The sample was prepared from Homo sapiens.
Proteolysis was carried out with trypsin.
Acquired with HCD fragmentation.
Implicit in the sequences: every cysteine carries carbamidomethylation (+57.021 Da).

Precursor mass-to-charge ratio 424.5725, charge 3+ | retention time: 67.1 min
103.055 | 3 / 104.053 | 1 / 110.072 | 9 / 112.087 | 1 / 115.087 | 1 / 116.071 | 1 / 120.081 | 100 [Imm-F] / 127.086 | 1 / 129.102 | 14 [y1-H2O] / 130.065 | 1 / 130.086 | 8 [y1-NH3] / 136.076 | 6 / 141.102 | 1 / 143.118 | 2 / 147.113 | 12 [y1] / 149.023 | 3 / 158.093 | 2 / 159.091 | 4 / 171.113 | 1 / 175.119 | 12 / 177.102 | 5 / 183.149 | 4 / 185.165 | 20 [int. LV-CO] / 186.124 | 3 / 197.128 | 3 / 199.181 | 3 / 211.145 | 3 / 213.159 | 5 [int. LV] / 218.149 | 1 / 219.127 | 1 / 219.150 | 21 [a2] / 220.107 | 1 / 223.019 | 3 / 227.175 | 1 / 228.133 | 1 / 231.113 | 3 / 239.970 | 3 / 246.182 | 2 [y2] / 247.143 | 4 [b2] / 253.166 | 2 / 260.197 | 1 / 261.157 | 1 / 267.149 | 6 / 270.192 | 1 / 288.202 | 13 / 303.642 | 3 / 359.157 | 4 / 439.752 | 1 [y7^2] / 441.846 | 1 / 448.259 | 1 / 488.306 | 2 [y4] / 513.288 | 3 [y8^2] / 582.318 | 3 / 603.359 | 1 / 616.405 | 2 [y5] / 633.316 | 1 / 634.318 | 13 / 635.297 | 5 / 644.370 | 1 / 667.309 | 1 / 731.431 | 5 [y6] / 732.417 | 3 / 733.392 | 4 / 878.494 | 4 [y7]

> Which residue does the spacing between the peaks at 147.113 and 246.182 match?
A residue mass of 99.068, that of valine (V), matches the observed gap of 99.069.

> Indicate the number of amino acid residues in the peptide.
It contains 10 residues.

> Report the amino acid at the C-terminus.
K, lysine.

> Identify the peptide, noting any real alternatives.
FVFFDKELVK (confidence 0.99)